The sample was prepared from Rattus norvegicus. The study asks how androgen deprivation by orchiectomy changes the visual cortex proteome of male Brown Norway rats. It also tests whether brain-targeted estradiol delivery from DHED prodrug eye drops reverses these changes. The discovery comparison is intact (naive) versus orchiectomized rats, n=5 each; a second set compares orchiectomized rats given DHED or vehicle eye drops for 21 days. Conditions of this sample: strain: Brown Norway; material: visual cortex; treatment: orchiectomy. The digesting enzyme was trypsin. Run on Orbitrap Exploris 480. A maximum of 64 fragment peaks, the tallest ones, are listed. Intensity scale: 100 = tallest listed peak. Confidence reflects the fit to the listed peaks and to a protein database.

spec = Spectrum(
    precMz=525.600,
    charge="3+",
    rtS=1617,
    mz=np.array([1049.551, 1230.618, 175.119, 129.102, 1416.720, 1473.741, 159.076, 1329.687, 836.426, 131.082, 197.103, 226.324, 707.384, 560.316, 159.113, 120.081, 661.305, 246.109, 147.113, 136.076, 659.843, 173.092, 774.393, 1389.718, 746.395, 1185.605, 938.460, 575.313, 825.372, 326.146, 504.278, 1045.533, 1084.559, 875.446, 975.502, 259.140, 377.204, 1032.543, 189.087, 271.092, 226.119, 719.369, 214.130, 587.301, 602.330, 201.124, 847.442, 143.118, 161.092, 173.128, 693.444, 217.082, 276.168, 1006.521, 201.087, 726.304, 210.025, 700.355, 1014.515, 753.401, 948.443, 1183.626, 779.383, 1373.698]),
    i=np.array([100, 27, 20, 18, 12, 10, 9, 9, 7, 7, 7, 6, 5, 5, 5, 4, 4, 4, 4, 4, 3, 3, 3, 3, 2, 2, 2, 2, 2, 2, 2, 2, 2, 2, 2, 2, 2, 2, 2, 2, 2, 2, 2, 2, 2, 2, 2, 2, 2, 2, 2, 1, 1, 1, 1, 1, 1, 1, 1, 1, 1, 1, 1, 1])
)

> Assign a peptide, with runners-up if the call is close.
TGSVGQNRAEASLER
Probability correct: 0.99

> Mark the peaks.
{"175.119": "y_1 +R", "504.278": "y_4 +SLE", "575.313": "y_5 +A", "1045.533": "y_9", "587.301": "y_10++ +Q", "1230.618": "y_11 +G", "1329.687": "y_12 +V", "1416.720": "y_13 +S", "1473.741": "y_14 +G", "159.076": "b_2 +TG", "246.109": "b_3 +S", "700.355": "y_13-NH3++", "131.082": "a_2"}
Probable second peptide in the scan: GREFGNLTR (2+, m/z 525.28): b_2 214.130, y_2 276.168, y_5 560.316, b_6 661.305, y_6 707.384, b_7 774.393, y_7 836.426